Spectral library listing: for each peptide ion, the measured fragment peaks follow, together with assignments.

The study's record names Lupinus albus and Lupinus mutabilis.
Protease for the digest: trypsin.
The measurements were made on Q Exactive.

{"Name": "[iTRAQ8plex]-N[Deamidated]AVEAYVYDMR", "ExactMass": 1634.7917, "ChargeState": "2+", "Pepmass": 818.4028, "mz": [101.0901, 102.0578, 127.0776, 129.0989, 136.0782, 141.0879, 143.1051, 145.1063, 147.1123, 159.0938, 161.1129, 163.1112, 171.0991, 175.1215, 183.1339, 188.1246, 199.0979, 201.1784, 203.1793, 205.1927, 219.1888, 221.1788, 223.2030, 251.1440, 273.1384, 289.1348, 306.1618, 322.2002, 404.2236, 420.2390, 451.3150, 491.2774, 492.7545, 501.2534, 508.3348, 623.3685, 650.3472, 659.3256, 660.4028, 719.3868, 773.9160, 790.4235, 809.3942, 823.4614, 888.9664, 910.4810, 917.4181, 953.4856, 986.5122, 1031.4768, 1046.4598, 1048.5023, 1052.5542, 1092.5675, 1115.5643, 1129.5525, 1145.5354, 1216.5687, 1285.5663, 1314.5790, 1331.5999, 1375.5684, 1417.6107, 1492.6853], "intensity": [45, 54, 47, 73, 465, 145, 167, 225, 84, 85, 61, 90, 55, 218, 53, 88, 51, 382, 114, 43, 300, 91, 45, 123, 65, 64, 999, 74, 67, 795, 216, 101, 48, 78, 181, 96, 47, 65, 94, 80, 96, 101, 66, 84, 120, 53, 118, 105, 48, 41, 69, 40, 70, 43, 123, 42, 101, 659, 54, 91, 870, 47, 89, 100], "annotation": ["", "", "", "", "Y immonium", "", "", "", "", "", "", "", "", "y_1", "", "", "", "", "", "", "", "", "", "", "", "y_2-NH3", "y_2", "", "", "b_1", "", "b_2", "", "", "", "", "", "", "", "b_4", "", "b_5", "precursor-H2O++", "", "", "", "y_7", "b_6", "", "", "y_8", "", "b_7", "", "", "", "y_9", "y_10", "", "", "", "", "", ""]}
Match confidence: 99%

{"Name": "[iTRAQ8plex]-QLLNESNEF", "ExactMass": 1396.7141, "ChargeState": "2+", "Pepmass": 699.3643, "mz": [102.0578, 143.1039, 145.1064, 161.1120, 163.1090, 166.0885, 175.1214, 179.1237, 181.1107, 185.0814, 202.0779, 216.1004, 219.1957, 226.0851, 231.1151, 244.0951, 277.1205, 279.1824, 295.1202, 305.2038, 313.1134, 314.0932, 331.1269, 357.1786, 359.5560, 405.2734, 420.2404, 433.2656, 451.7667, 467.6073, 495.2317, 503.2583, 510.6147, 518.3593, 534.3095, 538.8162, 543.6395, 546.3538, 574.2101, 596.8389, 607.8029, 616.8226, 618.2811, 631.4434, 636.8765, 659.4379, 664.4166, 719.3317, 735.4650, 765.4288, 773.4767, 814.9626, 850.3728, 871.5085, 902.5214, 907.0286, 971.5427, 979.4146, 989.5541, 1032.5770, 1050.4490, 1103.5963, 1118.5829, 1232.6371], "intensity": [225, 128, 125, 144, 135, 233, 130, 100, 86, 112, 99, 96, 127, 177, 102, 395, 393, 88, 84, 125, 133, 76, 189, 75, 76, 73, 123, 999, 295, 187, 74, 347, 851, 103, 160, 365, 617, 740, 82, 99, 111, 454, 232, 93, 121, 849, 91, 327, 117, 456, 528, 419, 165, 113, 565, 103, 248, 147, 332, 254, 188, 342, 128, 130], "annotation": ["", "", "", "", "", "y_1", "", "", "", "", "", "", "", "", "", "", "y_2-H2O", "", "", "", "", "", "", "internal LNE", "", "a_1", "", "b_1", "", "", "", "", "", "a_2", "", "", "", "b_2", "", "", "", "", "", "a_3", "", "b_3", "", "", "", "", "b_4", "", "", "", "b_5", "", "b_6-H2O", "", "b_6", "", "", "b_7", "", "b_8"]}
Match confidence: 99%

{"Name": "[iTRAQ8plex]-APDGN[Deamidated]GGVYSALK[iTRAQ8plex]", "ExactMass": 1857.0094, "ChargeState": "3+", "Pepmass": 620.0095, "mz": [101.0750, 102.0599, 127.0781, 129.0956, 130.0757, 136.0782, 139.0890, 141.0947, 143.1049, 145.1029, 147.1104, 149.1186, 157.1192, 159.0943, 161.1118, 163.1106, 179.1215, 187.1028, 188.1184, 191.1084, 201.1821, 203.1673, 205.1800, 219.1934, 221.1965, 223.1787, 230.0958, 233.1079, 242.1514, 251.1258, 260.6526, 305.2099, 362.2321, 365.2046, 376.2486, 383.2382, 418.2939, 431.2526, 449.2625, 451.3176, 489.3333, 520.2993, 537.3315, 564.3983, 579.3233, 583.3599, 588.3316, 618.3802, 635.4368, 645.3510, 648.3585, 722.4716, 743.4267, 760.3831, 768.3837, 799.4354, 874.4206, 885.5352, 927.4911, 933.5115, 945.4942, 973.4878, 1050.6140, 1099.5367], "intensity": [159, 97, 78, 176, 92, 802, 77, 138, 255, 360, 144, 89, 88, 183, 275, 173, 83, 164, 79, 378, 453, 169, 132, 439, 137, 173, 90, 166, 74, 101, 65, 326, 96, 84, 710, 104, 149, 117, 184, 999, 98, 210, 76, 439, 192, 67, 101, 221, 196, 68, 513, 245, 88, 98, 73, 177, 548, 172, 95, 76, 92, 380, 66, 156], "annotation": ["", "", "", "", "", "Y immonium", "", "", "", "", "", "", "", "", "", "", "", "", "", "", "", "", "", "", "", "", "", "", "", "", "", "whole tag", "", "", "b_1", "", "", "", "", "y_1", "", "", "", "y_2", "", "", "b_3", "", "y_3", "b_4", "", "y_4", "", "b_5", "", "", "b_7", "y_5", "", "", "a_8", "b_8", "", ""]}
Match confidence: 99%